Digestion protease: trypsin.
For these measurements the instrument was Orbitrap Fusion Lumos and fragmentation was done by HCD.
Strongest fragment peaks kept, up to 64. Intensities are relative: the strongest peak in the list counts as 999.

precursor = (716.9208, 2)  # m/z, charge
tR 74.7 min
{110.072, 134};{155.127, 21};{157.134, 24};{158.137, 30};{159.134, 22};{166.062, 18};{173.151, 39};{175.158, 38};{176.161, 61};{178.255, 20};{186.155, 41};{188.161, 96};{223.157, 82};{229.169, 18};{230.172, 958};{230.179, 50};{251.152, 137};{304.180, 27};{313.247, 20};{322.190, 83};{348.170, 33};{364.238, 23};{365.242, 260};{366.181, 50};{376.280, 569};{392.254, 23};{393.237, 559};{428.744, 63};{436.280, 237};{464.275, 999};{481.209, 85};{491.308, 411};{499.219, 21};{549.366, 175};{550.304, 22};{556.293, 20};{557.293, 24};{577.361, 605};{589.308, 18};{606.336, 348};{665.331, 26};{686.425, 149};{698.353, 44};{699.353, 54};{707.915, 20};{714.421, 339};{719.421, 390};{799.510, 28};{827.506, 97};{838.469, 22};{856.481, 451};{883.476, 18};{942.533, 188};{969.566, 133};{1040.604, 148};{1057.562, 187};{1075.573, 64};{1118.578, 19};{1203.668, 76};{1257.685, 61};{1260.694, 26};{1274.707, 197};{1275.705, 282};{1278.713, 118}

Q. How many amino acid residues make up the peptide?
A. 8 residues in total.

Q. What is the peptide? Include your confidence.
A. [+229.1629]-YAIHLDDK[+229.1629]
Assignment confidence: 99%

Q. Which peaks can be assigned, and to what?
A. y(1) (376.280), y(2) (491.308), y(3) (606.336), y(4) (719.421), y(5) (856.481), y(5) 2+ (428.744), y(6) (969.566), y(7) (1040.604), b(1) (393.237), b(2) (464.275), b(3) (577.361), b(4) (714.421), b(5) (827.506), b(6) (942.533), b(7) (1057.562), y(3)-NH3 (589.308), y(5)-H2O (838.469), a(1) (365.242), a(2) (436.280), a(3) (549.366), a(4) (686.425), a(5) (799.510), p-H2O 2+ (707.915), int(IH-CO) (223.157), int(IH) (251.152), int(AIH) (322.190), int(IHL) (364.238), int(HLD) (366.181), int(HLDD) (481.209), imm. H (110.072), tag ion (230.172)